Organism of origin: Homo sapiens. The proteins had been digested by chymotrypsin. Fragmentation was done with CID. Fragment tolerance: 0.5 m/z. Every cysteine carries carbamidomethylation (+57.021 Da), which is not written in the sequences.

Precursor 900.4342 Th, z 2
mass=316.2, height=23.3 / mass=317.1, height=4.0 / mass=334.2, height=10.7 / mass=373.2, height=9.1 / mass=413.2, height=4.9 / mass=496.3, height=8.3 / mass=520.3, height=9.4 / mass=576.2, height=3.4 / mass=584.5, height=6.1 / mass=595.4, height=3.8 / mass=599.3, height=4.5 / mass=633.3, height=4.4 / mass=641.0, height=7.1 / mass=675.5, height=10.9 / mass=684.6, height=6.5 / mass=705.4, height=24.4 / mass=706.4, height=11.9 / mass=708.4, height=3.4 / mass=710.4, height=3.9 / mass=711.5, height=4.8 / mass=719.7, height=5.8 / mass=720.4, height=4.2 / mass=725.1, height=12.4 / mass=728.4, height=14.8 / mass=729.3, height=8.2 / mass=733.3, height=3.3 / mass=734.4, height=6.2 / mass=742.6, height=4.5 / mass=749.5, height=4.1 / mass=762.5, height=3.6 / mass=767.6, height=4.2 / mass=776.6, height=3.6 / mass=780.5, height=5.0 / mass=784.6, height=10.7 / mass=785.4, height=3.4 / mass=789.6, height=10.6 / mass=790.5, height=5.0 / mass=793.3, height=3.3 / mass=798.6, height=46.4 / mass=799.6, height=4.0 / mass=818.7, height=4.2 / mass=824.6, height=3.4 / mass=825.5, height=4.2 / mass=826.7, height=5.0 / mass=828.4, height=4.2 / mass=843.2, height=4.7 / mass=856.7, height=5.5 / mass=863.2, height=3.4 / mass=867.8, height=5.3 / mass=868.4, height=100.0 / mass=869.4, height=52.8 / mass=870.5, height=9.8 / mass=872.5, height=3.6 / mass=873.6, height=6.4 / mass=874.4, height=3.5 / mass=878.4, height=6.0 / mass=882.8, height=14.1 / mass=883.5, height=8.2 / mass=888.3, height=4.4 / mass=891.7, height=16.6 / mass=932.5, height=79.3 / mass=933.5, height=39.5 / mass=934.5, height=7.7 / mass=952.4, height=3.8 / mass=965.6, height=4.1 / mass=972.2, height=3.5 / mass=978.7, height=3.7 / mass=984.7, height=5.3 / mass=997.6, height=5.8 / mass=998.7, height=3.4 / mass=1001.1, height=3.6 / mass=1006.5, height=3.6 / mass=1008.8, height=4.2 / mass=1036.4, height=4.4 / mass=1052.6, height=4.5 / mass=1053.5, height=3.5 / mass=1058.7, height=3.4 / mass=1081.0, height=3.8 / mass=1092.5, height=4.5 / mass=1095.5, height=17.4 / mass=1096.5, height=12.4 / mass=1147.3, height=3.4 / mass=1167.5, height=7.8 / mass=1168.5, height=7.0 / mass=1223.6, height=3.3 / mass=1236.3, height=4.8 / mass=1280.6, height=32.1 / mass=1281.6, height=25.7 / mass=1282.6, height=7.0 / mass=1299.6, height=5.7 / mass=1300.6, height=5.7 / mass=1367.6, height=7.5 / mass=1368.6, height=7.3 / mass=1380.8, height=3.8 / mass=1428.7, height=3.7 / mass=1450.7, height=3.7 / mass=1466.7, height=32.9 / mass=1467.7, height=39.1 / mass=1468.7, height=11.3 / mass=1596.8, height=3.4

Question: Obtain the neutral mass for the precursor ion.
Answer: 1798.854 Da [(m/z − 1.00728) × 2].

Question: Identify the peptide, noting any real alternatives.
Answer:
1. CLVKGFYPSDISVEW: 99%

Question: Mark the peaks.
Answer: y2 334.2 | y4 520.3 | y5 633.3 | y8 932.5 | y9 1095.5 | y11 1299.6 | b3 373.2 | b6 705.4 | b7 868.4 | b8 965.6 | b9 1052.6 | b10 1167.5 | b11 1280.6 | b12 1367.6 | b13 1466.7 | b14++ 798.6 | y2-H2O 316.2 | b12-H2O++ 675.5 | b13-H2O++ 725.1 | b14-H2O++ 789.6 | p-H2O++ 891.7 | b6 M+1 706.4 | b7 M+1 869.4 | y8 M+1 933.5 | b9 M+1 1053.5 | y9 M+1 1096.5 | b10 M+1 1168.5 | b11 M+1 1281.6 | y11 M+1 1300.6 | b12 M+1 1368.6

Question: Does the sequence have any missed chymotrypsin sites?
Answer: 2 skipped, after L2 and F6.

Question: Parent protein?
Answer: Immunoglobulin heavy constant gamma 2 (IGHG2, P01859), residues 246 to 260.

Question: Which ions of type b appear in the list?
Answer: b3, b6, b7, b8, b9, b10, b11, b12, b13 and b14.

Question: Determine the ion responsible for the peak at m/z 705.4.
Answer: m/z: 705.4 | Ion: b6 | Description: the first 6 residues (CLVKGF), charge 1+